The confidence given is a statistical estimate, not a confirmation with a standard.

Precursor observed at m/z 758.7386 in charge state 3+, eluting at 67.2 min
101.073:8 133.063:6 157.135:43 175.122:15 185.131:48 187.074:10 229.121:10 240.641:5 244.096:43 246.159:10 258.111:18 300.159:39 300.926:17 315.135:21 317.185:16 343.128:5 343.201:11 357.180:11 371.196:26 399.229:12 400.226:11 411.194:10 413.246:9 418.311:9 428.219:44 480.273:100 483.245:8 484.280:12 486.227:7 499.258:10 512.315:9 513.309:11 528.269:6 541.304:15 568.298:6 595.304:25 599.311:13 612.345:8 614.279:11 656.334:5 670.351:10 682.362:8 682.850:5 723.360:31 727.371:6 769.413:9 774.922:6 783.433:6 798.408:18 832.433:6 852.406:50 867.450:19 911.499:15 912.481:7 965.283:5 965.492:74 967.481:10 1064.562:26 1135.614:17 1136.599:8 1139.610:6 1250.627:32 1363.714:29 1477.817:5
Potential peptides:
- IADQIADAILDAVLEQDPHAR	99%
Modified residues: none
Elemental formula: C98H160N28O34
Matched intensity: 80%
Bonds covered: 18 of 20
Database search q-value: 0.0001
Neutral mass: 2273.194 Da
Residues whose order the peaks leave open: I1-A2, P18-H19
Fragment ions:
- 101.073: immonium Q
- 157.135: a2
- 175.122: y1
- 185.131: b2
- 187.074: int(AD)
- 229.121: int(LD)
- 240.641: y4++
- 244.096: int(DQ)
- 246.159: y2
- 258.111: int(EQ)
- 300.159: b3
- 315.135: int(ADQ)
- 357.180: int(DQI)
- 371.196: int(LEQ)
- 399.229: int(LDAV)
- 400.226: a4
- 411.194: b4-NH3
- 413.246: int(DAIL)
- 428.219: b4
- 480.273: y4
- 483.245: y8++
- 486.227: int(LEQD)
- 513.309: a5
- 541.304: b5
- 568.298: y10++
- 595.304: y5
- 612.345: b6
- 682.362: y12++
- 723.360: y6
- 727.371: b7
- 798.408: b8
- 852.406: y7
- 867.450: y16++
- 911.499: b9
- 965.492: y8
- 1064.562: y9
- 1139.610: b11
- 1250.627: y11
- 1363.714: y12

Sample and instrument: The sample: material: bacterial cells; medium: meat simulation medium; time: exponential growth phase. The protein sample was treated with trypsin for digestion. Spectra from Q Exactive HF-X, fragmentation method HCD.